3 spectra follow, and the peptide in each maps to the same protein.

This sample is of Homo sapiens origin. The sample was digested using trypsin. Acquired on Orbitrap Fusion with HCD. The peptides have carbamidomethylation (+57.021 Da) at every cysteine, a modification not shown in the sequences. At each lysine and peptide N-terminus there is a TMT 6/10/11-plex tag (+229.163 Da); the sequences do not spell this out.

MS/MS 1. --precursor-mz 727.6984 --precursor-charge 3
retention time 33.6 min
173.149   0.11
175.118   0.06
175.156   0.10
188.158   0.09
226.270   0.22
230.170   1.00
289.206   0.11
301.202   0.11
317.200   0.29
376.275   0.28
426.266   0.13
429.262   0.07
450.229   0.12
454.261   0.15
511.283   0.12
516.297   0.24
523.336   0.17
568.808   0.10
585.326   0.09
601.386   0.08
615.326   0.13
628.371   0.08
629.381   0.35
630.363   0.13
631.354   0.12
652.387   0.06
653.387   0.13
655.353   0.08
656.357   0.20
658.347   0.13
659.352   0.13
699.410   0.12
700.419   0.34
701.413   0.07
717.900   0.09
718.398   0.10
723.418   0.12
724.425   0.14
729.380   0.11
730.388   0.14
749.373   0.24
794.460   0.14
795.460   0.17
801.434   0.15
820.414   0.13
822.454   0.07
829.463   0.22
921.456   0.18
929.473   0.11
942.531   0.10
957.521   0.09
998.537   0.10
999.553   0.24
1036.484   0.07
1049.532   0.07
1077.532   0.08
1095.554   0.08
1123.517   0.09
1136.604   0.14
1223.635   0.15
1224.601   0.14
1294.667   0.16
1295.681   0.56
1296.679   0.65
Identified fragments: y1 +R at 175.118, y4 +SST at 450.229, y7 +GLE at 749.373, y8 +A at 820.414, y9 +T at 921.456, y10 +D at 1036.484, y11 +S at 1123.517, b1 +A at 301.202, b2 +Q at 429.262, b3 +S at 516.297, b4 +L at 629.381, b5 +A at 700.419, b6 +E at 829.463, b7 +Q at 957.521, a4 at 601.386, tag ion at 230.170
Proposed peptide: AQSLAEQTSDTAGLESSTR
Conf.: confident, 99%

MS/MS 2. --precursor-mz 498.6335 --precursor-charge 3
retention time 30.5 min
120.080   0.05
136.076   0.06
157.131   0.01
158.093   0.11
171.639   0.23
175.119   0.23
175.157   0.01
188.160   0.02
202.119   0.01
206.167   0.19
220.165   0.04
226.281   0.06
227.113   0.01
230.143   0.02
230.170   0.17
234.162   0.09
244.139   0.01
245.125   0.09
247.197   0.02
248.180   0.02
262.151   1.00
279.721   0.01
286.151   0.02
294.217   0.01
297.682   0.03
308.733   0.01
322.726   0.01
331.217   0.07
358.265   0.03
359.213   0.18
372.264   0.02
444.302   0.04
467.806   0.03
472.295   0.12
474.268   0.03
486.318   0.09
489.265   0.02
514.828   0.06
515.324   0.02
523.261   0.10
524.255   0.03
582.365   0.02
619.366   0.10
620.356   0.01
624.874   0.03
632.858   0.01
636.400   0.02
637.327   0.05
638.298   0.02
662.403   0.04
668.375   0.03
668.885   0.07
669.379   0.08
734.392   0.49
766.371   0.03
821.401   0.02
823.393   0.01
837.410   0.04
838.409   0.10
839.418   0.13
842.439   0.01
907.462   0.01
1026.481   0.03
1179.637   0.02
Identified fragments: y1 +R at 175.119, y5 at 523.261, y9 at 907.462, b1++ +K at 294.217, b2++ +G at 322.726, b3++ +V at 372.264, b5++ +LD at 486.318, b6++ +G at 514.828, b8++ +YG at 624.874, y1-NH3 at 158.093, y3-NH3 at 286.151, imm. Y at 136.076, tag ion at 230.170
Proposed peptide: KGVLDGYGAR
Conf.: confident, 99%

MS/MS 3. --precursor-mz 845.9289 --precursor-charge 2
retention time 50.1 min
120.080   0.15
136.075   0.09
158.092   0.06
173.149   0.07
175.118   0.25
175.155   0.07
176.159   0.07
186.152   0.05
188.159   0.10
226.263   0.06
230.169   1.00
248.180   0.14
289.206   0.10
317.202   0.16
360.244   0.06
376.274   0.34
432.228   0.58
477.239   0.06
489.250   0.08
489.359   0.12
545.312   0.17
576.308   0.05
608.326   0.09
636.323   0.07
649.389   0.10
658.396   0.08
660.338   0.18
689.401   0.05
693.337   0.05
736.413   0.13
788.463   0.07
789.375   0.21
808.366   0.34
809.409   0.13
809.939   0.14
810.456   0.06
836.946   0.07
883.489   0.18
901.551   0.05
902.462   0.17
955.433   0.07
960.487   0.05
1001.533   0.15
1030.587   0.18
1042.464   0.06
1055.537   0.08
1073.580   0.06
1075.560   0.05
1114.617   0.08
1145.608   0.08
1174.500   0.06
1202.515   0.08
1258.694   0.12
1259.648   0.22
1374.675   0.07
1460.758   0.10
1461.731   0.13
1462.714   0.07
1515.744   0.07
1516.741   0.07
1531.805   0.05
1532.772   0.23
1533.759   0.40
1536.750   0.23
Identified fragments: y1 +K at 376.274, y2 +L at 489.359, y3 +C at 649.389, y5 +FS at 883.489, y7 +GD at 1055.537, b1 +S at 317.202, b2 +D at 432.228, b3 +G at 489.250, b4 +F at 636.323, b5 +G at 693.337, b6 +D at 808.366, b7 +F at 955.433, b8 +S at 1042.464, a1 at 289.206, a4 at 608.326, imm. F at 120.080, tag ion at 230.169
Proposed peptide: SDGFGDFSCLK
Conf.: confident, 99%

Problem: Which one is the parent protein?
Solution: Transcriptional repressor NF-X1 (NFX1, Q12986).

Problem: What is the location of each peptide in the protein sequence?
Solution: AQSLAEQTSDTAGLESSTR (121-139), KGVLDGYGAR (225-234), SDGFGDFSCLK (549-559).

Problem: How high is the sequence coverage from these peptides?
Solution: In residues: 40 of 1120, or 4%.